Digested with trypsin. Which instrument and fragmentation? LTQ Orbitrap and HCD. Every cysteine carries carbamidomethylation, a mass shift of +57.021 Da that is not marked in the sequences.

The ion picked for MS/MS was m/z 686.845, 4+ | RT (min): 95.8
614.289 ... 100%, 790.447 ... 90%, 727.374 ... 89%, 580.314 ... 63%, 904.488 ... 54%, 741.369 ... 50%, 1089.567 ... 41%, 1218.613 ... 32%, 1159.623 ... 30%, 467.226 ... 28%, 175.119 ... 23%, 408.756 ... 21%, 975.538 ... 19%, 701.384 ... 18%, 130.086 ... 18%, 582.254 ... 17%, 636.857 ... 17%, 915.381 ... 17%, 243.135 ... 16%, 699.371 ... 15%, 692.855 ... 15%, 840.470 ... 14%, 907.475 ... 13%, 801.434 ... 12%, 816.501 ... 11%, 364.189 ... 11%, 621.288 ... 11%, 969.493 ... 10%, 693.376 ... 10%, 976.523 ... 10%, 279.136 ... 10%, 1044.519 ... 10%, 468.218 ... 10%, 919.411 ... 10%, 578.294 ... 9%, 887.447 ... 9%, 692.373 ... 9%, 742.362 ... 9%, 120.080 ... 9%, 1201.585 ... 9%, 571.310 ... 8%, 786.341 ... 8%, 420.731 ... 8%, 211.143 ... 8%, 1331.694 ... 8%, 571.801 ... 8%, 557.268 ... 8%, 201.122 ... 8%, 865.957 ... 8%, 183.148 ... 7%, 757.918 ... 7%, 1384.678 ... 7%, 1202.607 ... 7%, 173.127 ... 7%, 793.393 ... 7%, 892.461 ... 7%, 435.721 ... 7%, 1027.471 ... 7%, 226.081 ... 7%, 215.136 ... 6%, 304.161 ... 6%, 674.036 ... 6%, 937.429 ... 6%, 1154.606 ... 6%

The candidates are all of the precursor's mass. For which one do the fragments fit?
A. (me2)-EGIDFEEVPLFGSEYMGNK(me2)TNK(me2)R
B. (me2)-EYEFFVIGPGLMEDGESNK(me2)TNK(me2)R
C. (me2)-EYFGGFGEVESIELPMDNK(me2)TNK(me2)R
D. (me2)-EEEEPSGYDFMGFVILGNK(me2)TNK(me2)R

Option C: (me2)-EYFGGFGEVESIELPMDNK(me2)TNK(me2)R. The counts of b and y ions that match are 3 for A, 3 for B, 14 for C and 3 for D.

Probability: 90%
Fragment annotation: y9^2 580.314, y9 1159.623, y1 175.119, y6^2 408.756, y11^2 701.384, a1 130.086, b5 582.254, y10^2 636.857, b8 915.381, y11-NH3^2 692.855, y13^2 801.434, y6 816.501, b3 468.218, y11-H2O^2 692.373, F immonium 120.080, y9-H2O^2 571.310, b7 786.341, y9-NH3^2 571.801, y14^2 865.957, y12^2 757.918